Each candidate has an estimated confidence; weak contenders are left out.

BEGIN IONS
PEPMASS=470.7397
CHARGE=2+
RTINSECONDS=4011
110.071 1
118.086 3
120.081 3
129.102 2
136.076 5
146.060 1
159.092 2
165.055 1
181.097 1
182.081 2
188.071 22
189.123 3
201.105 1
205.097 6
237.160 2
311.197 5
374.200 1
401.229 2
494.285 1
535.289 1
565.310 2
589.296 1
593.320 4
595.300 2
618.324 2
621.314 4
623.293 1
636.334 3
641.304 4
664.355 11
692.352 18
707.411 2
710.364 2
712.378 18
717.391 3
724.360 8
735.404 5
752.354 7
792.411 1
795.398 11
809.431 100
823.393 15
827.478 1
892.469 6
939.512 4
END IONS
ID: MPFRGYAV (prob. 0.99)
Molecular formula: C44H65N11O10S
Monoisotopic mass: 939.4637 Da
Error: +1.3 ppm
Intensity explained: 67%
Bonds covered: 6 of 7
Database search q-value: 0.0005
Taxon: Homo sapiens
Order taken from the database: R4-G5
What each peak is: 118.086 [y1] | 120.081 [imm(F)] | 136.076 [imm(Y)] | 189.123 [y2] | 201.105 [a2] | 401.229 [int. PFR] | 565.310 [y5] | 589.296 [b5] | 621.314 [int. PFRGY] | 692.352 [int. PFRGYA] | 712.378 [y6] | 724.360 [a6] | 752.354 [b6] | 792.411 [y7-NH3] | 795.398 [a7] | 809.431 [y7] | 823.393 [b7]

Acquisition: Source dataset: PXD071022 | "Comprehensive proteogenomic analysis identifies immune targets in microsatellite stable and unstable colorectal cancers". Biological source: Homo sapiens. Sample details: material: primary tumor tissue (colon); clinical group: colorectal adenocarcinoma; extract: HLA class I peptides (W6/32 immunoprecipitation). No protease digestion was performed before the peptides were measured. The peptides were measured on Orbitrap Ascend.